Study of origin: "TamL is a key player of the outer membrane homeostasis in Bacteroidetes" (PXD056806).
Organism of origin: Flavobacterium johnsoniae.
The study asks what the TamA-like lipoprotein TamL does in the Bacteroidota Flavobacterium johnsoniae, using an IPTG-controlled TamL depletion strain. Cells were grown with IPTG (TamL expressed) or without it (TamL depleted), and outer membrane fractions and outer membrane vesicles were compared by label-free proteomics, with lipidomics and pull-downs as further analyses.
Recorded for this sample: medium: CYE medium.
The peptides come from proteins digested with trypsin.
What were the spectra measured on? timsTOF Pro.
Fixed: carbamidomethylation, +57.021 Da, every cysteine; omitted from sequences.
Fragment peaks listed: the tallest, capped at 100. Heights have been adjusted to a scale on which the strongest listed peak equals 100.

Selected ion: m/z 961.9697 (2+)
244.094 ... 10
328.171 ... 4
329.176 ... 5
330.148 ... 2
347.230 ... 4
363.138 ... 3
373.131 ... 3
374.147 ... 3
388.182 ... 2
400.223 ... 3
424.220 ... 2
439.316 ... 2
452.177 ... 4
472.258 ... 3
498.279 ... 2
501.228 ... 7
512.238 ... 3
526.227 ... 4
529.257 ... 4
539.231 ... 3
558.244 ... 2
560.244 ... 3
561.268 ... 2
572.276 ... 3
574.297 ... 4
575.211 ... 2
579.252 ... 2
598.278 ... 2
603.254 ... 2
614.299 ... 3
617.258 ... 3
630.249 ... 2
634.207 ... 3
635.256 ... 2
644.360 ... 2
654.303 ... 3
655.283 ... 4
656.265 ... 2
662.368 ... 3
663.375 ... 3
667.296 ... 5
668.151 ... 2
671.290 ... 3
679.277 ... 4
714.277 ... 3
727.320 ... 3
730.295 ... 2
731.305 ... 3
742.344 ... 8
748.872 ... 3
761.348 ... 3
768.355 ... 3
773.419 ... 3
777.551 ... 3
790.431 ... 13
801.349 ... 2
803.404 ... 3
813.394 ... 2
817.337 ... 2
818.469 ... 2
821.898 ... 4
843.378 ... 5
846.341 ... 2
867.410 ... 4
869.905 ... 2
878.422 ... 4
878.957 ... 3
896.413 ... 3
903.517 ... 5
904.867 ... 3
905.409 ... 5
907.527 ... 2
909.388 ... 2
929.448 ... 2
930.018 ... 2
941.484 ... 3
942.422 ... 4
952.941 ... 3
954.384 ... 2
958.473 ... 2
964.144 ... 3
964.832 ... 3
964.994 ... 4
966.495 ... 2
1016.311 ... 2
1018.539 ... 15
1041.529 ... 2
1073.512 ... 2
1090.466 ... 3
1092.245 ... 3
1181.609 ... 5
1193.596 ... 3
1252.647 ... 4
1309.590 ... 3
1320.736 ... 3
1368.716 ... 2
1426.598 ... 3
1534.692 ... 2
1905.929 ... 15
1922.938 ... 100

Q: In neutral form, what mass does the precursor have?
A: It comes to 1921.925 Da, via (m/z − 1.00728) × 2.

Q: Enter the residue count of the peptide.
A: Peptide length = 17 residues.

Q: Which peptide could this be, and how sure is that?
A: LADQENAYDIQDSISIK
Chance of being right: 0.99

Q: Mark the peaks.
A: y3 at 347.230, y6-H2O at 644.360, y6 at 662.368, b6 at 671.290, b7 at 742.344, y7-NH3 at 773.419, y7 at 790.431, y14-H2O²⁺ at 803.404, y15²⁺ at 869.905, y16-H2O²⁺ at 896.413, y8 at 903.517, b8 at 905.409, y9 at 1018.539, y10 at 1181.609, y11 at 1252.647, precursor at 1922.938

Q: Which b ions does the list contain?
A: b6, b7 and b8.

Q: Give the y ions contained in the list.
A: y3, y6, y7, y8, y9, y10, y11 and y15.

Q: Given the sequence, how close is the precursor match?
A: The computed m/z is 961.9707; the error is therefore -1.1 ppm.